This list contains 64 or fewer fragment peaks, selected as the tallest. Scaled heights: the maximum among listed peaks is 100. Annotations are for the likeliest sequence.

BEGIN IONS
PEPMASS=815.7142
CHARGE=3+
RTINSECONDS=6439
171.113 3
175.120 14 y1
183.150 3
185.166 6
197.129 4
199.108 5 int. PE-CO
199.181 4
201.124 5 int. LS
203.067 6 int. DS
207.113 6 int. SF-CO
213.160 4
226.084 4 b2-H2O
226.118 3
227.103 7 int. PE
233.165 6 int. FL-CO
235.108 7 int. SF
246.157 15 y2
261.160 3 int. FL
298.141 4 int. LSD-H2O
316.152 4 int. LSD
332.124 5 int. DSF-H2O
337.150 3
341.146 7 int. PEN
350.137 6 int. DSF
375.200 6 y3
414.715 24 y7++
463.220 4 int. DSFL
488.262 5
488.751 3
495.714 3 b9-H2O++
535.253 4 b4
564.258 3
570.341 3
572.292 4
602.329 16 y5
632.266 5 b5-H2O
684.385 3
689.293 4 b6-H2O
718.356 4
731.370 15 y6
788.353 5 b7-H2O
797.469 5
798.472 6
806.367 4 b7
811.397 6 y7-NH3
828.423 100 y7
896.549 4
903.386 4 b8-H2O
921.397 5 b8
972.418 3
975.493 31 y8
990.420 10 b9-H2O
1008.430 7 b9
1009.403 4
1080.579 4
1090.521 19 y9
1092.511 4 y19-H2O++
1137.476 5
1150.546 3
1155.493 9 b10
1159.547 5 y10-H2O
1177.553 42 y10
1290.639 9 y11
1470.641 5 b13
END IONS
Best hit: ENKYDGVDSFLSDFPENLEAR - high, 99%
Precursor error: +3.1 ppm; Share of listed intensity explained: 84%

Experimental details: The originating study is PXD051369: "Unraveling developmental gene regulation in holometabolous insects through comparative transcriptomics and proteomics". Sample origin: Bombyx mori. Recorded for this sample: material: whole animal; time: pupa, day 3 post-pupation; stage: pupa. The protease here was trypsin. The spectra come from Orbitrap Exploris 480, and fragmentation was by HCD.